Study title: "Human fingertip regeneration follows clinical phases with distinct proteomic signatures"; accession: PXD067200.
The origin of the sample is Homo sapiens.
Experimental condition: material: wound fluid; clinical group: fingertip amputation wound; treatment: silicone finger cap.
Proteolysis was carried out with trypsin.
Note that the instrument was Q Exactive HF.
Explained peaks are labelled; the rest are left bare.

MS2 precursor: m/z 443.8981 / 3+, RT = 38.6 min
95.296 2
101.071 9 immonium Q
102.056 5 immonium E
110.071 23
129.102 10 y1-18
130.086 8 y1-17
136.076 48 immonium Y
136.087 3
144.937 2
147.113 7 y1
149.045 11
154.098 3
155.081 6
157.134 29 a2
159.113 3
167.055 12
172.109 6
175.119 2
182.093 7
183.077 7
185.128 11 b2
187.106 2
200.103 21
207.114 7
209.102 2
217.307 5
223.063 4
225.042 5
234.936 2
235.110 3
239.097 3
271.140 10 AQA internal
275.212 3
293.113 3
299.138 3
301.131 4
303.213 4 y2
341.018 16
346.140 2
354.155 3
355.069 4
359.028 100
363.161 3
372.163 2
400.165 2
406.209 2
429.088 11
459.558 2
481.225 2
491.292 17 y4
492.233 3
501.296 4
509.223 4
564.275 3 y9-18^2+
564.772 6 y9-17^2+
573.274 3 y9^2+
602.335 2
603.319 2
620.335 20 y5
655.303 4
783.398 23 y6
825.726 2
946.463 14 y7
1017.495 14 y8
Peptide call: LAQAYYESTRK (confidence 99%)
Formula: C59H92N16O19
Calculated monoisotopic mass: 1328.6725 Da
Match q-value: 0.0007
From protein: Filaggrin (FLG, P20930)
Residues: 81-91
Protein's organism: Homo sapiens
Precursor neutral mass: 1328.672 Da
Stretches of unproven order: L1-A2, S8-T9